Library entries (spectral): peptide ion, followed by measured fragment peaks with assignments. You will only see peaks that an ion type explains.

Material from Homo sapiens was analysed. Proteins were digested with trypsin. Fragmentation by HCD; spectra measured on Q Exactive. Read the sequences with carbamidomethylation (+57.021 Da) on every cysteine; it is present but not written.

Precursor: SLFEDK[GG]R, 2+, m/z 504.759
[
mz=120.081 | intensity=0.34 | assignment=imm F
mz=173.129 | intensity=1.00 | assignment=a2
mz=175.119 | intensity=0.06 | assignment=y1
mz=201.124 | intensity=0.23 | assignment=b2
mz=249.124 | intensity=0.07 | assignment=internal FE-CO
mz=277.119 | intensity=0.06 | assignment=internal FE
mz=392.146 | intensity=0.03 | assignment=internal FED
mz=400.233 | intensity=0.02 | assignment=y2-NH3
mz=404.702 | intensity=0.08 | assignment=y5++
mz=417.258 | intensity=0.38 | assignment=y2
mz=532.285 | intensity=0.14 | assignment=y3
mz=643.316 | intensity=0.02 | assignment=y4-H2O
mz=661.328 | intensity=0.20 | assignment=y4
mz=791.372 | intensity=0.02 | assignment=y5-NH3
mz=808.396 | intensity=0.40 | assignment=y5
]
P(correct): 0.99

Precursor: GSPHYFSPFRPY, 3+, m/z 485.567
[
mz=110.072 | intensity=0.64 | assignment=imm H
mz=112.088 | intensity=0.07 | assignment=imm R-NH3
mz=117.066 | intensity=0.33 | assignment=a2
mz=120.081 | intensity=1.00 | assignment=imm F
mz=136.076 | intensity=0.49 | assignment=imm Y
mz=145.061 | intensity=0.30 | assignment=b2
mz=157.098 | intensity=0.11 | assignment=internal SP-CO
mz=185.093 | intensity=0.04 | assignment=internal SP
mz=207.124 | intensity=0.20 | assignment=internal PH-CO
mz=217.134 | intensity=0.09 | assignment=internal PF-CO
mz=235.119 | intensity=0.96 | assignment=internal PH
mz=245.129 | intensity=0.04 | assignment=internal PF
mz=273.135 | intensity=0.09 | assignment=internal HY-CO
mz=279.135 | intensity=0.19 | assignment=y2
mz=283.145 | intensity=0.06 | assignment=y4-NH3++
mz=301.130 | intensity=0.15 | assignment=internal HY
mz=304.141 | intensity=0.05 | assignment=internal SPH-H2O
mz=304.178 | intensity=0.11 | assignment=internal FR
mz=322.154 | intensity=0.15 | assignment=internal SPH
mz=336.152 | intensity=0.05 | assignment=b6-H2O++
mz=340.182 | intensity=0.54 | assignment=y5++
mz=361.164 | intensity=0.05 | assignment=b4-H2O
mz=379.173 | intensity=0.06 | assignment=b4
mz=398.184 | intensity=0.14 | assignment=internal PHY
mz=401.231 | intensity=0.27 | assignment=internal PFR
mz=418.210 | intensity=0.07 | assignment=y3-NH3
mz=435.236 | intensity=0.17 | assignment=y3
mz=448.196 | intensity=0.05 | assignment=internal HYF
mz=514.242 | intensity=0.04 | assignment=a5
mz=524.226 | intensity=0.06 | assignment=b5-H2O
mz=542.239 | intensity=0.08 | assignment=b5
mz=582.305 | intensity=0.67 | assignment=y4
mz=607.293 | intensity=0.04 | assignment=y9++
mz=661.312 | intensity=0.05 | assignment=a6
mz=679.358 | intensity=0.94 | assignment=y5
mz=689.307 | intensity=0.07 | assignment=b6
mz=758.329 | intensity=0.05 | assignment=b7-H2O
mz=766.391 | intensity=0.17 | assignment=y6
mz=913.459 | intensity=0.13 | assignment=y7
mz=1076.522 | intensity=0.17 | assignment=y8
]
P(correct): 0.99

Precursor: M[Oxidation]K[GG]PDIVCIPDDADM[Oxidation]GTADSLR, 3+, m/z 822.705
[
mz=133.044 | intensity=0.67 | assignment=imm C(cam)
mz=175.119 | intensity=0.26 | assignment=y1
mz=185.092 | intensity=0.14 | assignment=internal PD-CO
mz=213.087 | intensity=0.46 | assignment=internal PD
mz=230.114 | intensity=0.07 | assignment=internal GTA
mz=246.128 | intensity=0.31 | assignment=internal CI-CO
mz=260.107 | intensity=0.13 | assignment=internal VC
mz=274.121 | intensity=0.09 | assignment=internal CI
mz=288.204 | intensity=0.08 | assignment=y2
mz=326.171 | intensity=0.25 | assignment=internal PDI
mz=328.115 | intensity=0.56 | assignment=internal PDD
mz=373.191 | intensity=0.05 | assignment=internal IVC
mz=375.236 | intensity=0.61 | assignment=y3
mz=390.182 | intensity=0.38 | assignment=b2
mz=399.152 | intensity=0.20 | assignment=internal PDDA
mz=407.711 | intensity=0.17 | assignment=b6++
mz=424.699 | intensity=0.05 | assignment=y8-H2O++
mz=425.240 | intensity=0.11 | assignment=internal PDIV
mz=487.727 | intensity=0.19 | assignment=b7++
mz=490.264 | intensity=0.20 | assignment=y4
mz=514.180 | intensity=0.36 | assignment=internal PDDAD
mz=561.301 | intensity=0.30 | assignment=y5
mz=585.271 | intensity=0.13 | assignment=internal PDIVC
mz=602.261 | intensity=0.06 | assignment=b4
mz=651.347 | intensity=0.06 | assignment=b5-CH4SO
mz=658.291 | intensity=0.24 | assignment=y13-CH4SO++
mz=661.215 | intensity=0.05 | assignment=internal PDDADM[Oxidation]
mz=662.348 | intensity=0.16 | assignment=y6
mz=681.288 | intensity=0.21 | assignment=y13-H2O++
mz=687.350 | intensity=0.06 | assignment=a5
mz=690.293 | intensity=1.00 | assignment=y13++
mz=698.355 | intensity=0.06 | assignment=internal PDIVCI
mz=702.344 | intensity=0.05 | assignment=y7-NH3
mz=714.837 | intensity=0.04 | assignment=y14-CH4SO++
mz=715.345 | intensity=0.32 | assignment=b5
mz=719.370 | intensity=0.66 | assignment=y7
mz=746.837 | intensity=0.09 | assignment=y14++
mz=750.419 | intensity=0.09 | assignment=b6-CH4SO
mz=796.411 | intensity=0.04 | assignment=b6-H2O
mz=802.409 | intensity=0.32 | assignment=y8-CH4SO
mz=814.415 | intensity=0.47 | assignment=b6
mz=866.406 | intensity=0.29 | assignment=y8
mz=910.445 | intensity=0.14 | assignment=b7-CH4SO
mz=917.434 | intensity=0.19 | assignment=y9-CH4SO
mz=974.447 | intensity=0.41 | assignment=b7
mz=981.433 | intensity=0.23 | assignment=y9
mz=988.470 | intensity=0.18 | assignment=y10-CH4SO
mz=1023.533 | intensity=0.13 | assignment=b8-CH4SO
mz=1052.471 | intensity=0.16 | assignment=y10
mz=1087.531 | intensity=0.24 | assignment=b8
mz=1103.500 | intensity=0.11 | assignment=y11-CH4SO
mz=1167.499 | intensity=0.17 | assignment=y11
mz=1218.522 | intensity=0.07 | assignment=y12-CH4SO
mz=1282.522 | intensity=0.11 | assignment=y12
mz=1315.579 | intensity=0.41 | assignment=y13-CH4SO
mz=1361.565 | intensity=0.08 | assignment=y13-H2O
mz=1379.578 | intensity=0.53 | assignment=y13
]
P(correct): 0.99

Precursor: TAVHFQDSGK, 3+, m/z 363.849
[
mz=101.072 | intensity=0.18 | assignment=imm Q
mz=101.108 | intensity=0.03 | assignment=imm K
mz=110.072 | intensity=1.00 | assignment=imm H
mz=120.081 | intensity=0.52 | assignment=imm F
mz=129.103 | intensity=0.71 | assignment=y1-H2O
mz=130.087 | intensity=0.34 | assignment=y1-NH3
mz=143.118 | intensity=0.23 | assignment=internal AV-CO
mz=145.098 | intensity=0.54 | assignment=a2
mz=147.113 | intensity=0.49 | assignment=y1
mz=155.082 | intensity=0.08 | assignment=b2-H2O
mz=171.113 | intensity=0.05 | assignment=internal AV
mz=173.092 | intensity=0.16 | assignment=b2
mz=186.124 | intensity=0.07 | assignment=y2-H2O
mz=187.108 | intensity=0.04 | assignment=y2-NH3
mz=195.088 | intensity=0.03 | assignment=y4-NH3++
mz=204.135 | intensity=0.17 | assignment=y2
mz=209.140 | intensity=0.13 | assignment=internal VH-CO
mz=237.135 | intensity=0.28 | assignment=internal VH
mz=257.140 | intensity=0.07 | assignment=internal HF-CO
mz=276.135 | intensity=0.06 | assignment=internal FQ
mz=285.135 | intensity=0.14 | assignment=internal HF
mz=291.167 | intensity=0.40 | assignment=y3
mz=308.172 | intensity=0.11 | assignment=internal AVH
mz=384.204 | intensity=0.05 | assignment=internal VHF
mz=391.164 | intensity=0.05 | assignment=internal FQD
mz=400.690 | intensity=0.05 | assignment=y7-H2O++
mz=406.195 | intensity=0.08 | assignment=y4
mz=409.694 | intensity=0.51 | assignment=y7++
mz=413.193 | intensity=0.04 | assignment=internal HFQ
mz=459.228 | intensity=0.05 | assignment=y8++
mz=494.746 | intensity=0.04 | assignment=y9++
mz=517.226 | intensity=0.10 | assignment=y5-NH3
mz=528.222 | intensity=0.12 | assignment=internal HFQD
mz=534.255 | intensity=0.08 | assignment=y5
mz=681.323 | intensity=0.37 | assignment=y6
mz=818.378 | intensity=0.06 | assignment=y7
]
P(correct): 0.99

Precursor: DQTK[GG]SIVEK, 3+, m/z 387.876
[
mz=102.056 | intensity=0.10 | assignment=imm E
mz=129.103 | intensity=0.85 | assignment=y1-H2O
mz=130.087 | intensity=0.60 | assignment=y1-NH3
mz=147.113 | intensity=1.00 | assignment=y1
mz=216.098 | intensity=0.06 | assignment=a2
mz=226.083 | intensity=0.11 | assignment=b2-H2O
mz=227.067 | intensity=0.32 | assignment=b2-NH3
mz=244.093 | intensity=0.48 | assignment=b2
mz=244.658 | intensity=0.05 | assignment=y4++
mz=258.145 | intensity=0.65 | assignment=y2-H2O
mz=276.156 | intensity=0.47 | assignment=y2
mz=300.192 | intensity=0.09 | assignment=internal SIV
mz=327.131 | intensity=0.13 | assignment=b3-H2O
mz=345.141 | intensity=0.07 | assignment=b3
mz=375.225 | intensity=0.87 | assignment=y3
mz=429.236 | intensity=0.05 | assignment=internal SIVE
mz=431.227 | intensity=0.05 | assignment=internal TK[GG]S
mz=459.767 | intensity=0.04 | assignment=y7++
mz=488.309 | intensity=0.17 | assignment=y4
mz=575.341 | intensity=0.42 | assignment=y5
]
P(correct): 0.99